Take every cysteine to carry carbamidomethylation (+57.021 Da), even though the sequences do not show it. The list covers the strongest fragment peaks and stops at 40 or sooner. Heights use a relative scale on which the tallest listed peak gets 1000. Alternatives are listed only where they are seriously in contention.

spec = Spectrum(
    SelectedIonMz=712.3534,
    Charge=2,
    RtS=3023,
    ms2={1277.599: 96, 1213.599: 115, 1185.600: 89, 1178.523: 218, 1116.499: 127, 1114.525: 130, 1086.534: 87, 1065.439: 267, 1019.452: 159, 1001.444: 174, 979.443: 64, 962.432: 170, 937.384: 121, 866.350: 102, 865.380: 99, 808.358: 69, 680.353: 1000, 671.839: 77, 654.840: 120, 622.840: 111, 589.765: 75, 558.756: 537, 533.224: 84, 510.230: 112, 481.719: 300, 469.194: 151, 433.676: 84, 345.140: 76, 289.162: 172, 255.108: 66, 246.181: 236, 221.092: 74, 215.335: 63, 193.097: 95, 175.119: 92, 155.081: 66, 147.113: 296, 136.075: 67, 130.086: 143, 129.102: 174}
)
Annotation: 147.113 = y1, 246.181 = y2, 654.840 = y11(2+), 866.350 = b7, 433.676 = b7(2+), 937.384 = b8, 469.194 = b8(2+), 1065.439 = b9, 533.224 = b9(2+), 1178.523 = b10, 589.765 = b10(2+), 1277.599 = b11, 129.102 = y1-H2O, 130.086 = y1-NH3, 622.840 = y11-CH4SO(2+), 255.108 = b2-NH3, 1001.444 = b9-CH4SO, 1114.525 = b10-CH4SO, 1213.599 = b11-CH4SO, 680.353 = parent-CH4SO(2+)
Likeliest peptide: DRFENM(+15.99)GAQLVK (very strong)
Mods: oxidation on M6; Theoretical neutral mass: 1422.6925 Da; Error: -0.2 ppm; Bonds covered: 6 of 11; Observed mass: 1422.692 Da

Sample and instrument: The peptides result from digestion with trypsin. Instrument | Q Exactive HF.